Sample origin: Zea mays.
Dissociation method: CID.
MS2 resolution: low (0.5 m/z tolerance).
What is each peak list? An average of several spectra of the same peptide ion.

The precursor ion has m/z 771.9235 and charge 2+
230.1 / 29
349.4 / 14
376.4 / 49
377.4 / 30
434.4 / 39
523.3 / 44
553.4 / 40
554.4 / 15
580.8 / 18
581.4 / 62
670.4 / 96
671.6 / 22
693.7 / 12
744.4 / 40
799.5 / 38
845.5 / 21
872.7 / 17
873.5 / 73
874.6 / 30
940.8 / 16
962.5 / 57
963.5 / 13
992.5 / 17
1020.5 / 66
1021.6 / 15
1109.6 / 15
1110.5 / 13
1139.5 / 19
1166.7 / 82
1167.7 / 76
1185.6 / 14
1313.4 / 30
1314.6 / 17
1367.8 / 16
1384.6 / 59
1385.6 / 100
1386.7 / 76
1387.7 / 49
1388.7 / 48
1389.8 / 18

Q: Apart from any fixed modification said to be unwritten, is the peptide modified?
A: Yes. To be listed: a TMT 6/10/11-plex tag on the N-terminus and a TMT 6/10/11-plex tag on K8.

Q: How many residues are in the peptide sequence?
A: The peptide is 8 residues long.

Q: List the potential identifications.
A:
1. (tmt)-FGFYEFFK(tmt) [99%]

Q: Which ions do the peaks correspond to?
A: a1 (349.4) | y1 (376.4) | b2 (434.4) | y2 (523.3) | a3 (553.4) | b3 (581.4) | y3 (670.4) | y3 iso1 (671.6) | b4 (744.4) | y4 (799.5) | a5 (845.5) | b5 (873.5) | b5 iso1 (874.6) | y5 (962.5) | y5 iso1 (963.5) | a6 (992.5) | b6 (1020.5) | b6 iso1 (1021.6) | y6 (1109.6) | y6 iso1 (1110.5) | y7 (1166.7)

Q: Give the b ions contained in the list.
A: b2, b3, b4, b5 and b6.

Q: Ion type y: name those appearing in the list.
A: y1, y2, y3, y4, y5, y6 and y7.